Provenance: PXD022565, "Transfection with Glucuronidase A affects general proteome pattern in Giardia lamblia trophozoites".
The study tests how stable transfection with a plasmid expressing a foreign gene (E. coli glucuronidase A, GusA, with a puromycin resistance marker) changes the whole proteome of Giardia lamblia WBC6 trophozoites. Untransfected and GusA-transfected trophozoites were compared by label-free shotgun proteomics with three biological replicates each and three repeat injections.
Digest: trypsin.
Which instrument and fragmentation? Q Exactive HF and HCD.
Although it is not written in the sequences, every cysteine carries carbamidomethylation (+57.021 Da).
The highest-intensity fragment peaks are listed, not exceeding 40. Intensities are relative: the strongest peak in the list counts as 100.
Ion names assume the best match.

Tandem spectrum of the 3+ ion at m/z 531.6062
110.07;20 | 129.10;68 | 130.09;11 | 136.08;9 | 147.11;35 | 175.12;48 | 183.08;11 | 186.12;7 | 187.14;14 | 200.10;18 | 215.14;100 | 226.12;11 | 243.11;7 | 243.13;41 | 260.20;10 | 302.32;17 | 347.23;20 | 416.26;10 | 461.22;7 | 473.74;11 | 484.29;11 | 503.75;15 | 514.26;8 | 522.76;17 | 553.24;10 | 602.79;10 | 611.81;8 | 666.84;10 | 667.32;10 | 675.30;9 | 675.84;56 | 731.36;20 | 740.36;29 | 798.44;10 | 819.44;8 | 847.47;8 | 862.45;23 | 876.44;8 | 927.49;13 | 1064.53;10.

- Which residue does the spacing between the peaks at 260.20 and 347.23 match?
  Gap 87.03: serine (S), residue mass 87.03.

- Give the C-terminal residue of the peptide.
  That is lysine (K).

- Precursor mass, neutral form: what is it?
  Mass (neutral) 1591.797 Da, computed as (m/z − 1.00728) × 3.

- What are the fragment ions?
  110.07 immonium H | 129.10 y1-H2O | 130.09 y1-NH3 | 147.11 y1 | 186.12 GK internal | 200.10 GAA internal | 215.14 a2 | 243.13 b2 | 260.20 y2 | 347.23 y3 | 484.29 y4 | 611.81 y11++ | 666.84 y13-H2O++ | 675.84 y13++ | 731.36 y14-H2O++ | 740.36 y14++ | 798.44 y7 | 927.49 y8

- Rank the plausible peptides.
  IEGAASHEEGKHSIK (0.99)

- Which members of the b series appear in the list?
  b2.

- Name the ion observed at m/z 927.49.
  m/z 927.49 represents y8, namely the last 8 residues (EEGKHSIK), charge 1+.

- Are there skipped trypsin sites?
  1 found, after K11.

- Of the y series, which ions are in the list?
  y1, y2, y3, y4, y7, y8, y11, y13 and y14.